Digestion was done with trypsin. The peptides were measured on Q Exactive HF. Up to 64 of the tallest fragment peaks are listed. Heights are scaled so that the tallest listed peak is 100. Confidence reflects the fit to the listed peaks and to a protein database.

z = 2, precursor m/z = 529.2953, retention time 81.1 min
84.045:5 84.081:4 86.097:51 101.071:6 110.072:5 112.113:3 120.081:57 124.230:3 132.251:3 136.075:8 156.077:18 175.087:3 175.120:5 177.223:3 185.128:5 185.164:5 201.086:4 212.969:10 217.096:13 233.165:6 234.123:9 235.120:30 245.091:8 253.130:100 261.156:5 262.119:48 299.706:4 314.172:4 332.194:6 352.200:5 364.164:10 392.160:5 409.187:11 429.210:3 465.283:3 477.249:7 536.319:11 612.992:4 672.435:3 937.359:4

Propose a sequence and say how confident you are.
FNFLALVPH (confidence 99%)

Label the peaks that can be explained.
imm L/I 86.10
imm H 110.07
imm F 120.08
y1 156.08
int(LA) 185.13
a2 234.12
y2-18 235.12
b2-17 245.09
y2 253.13
b2 262.12
y3 352.20
b3-17 392.16
b3 409.19
y4 465.28
y5 536.32

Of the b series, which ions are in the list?
b2 and b3.

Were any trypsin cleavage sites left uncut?
No site was missed.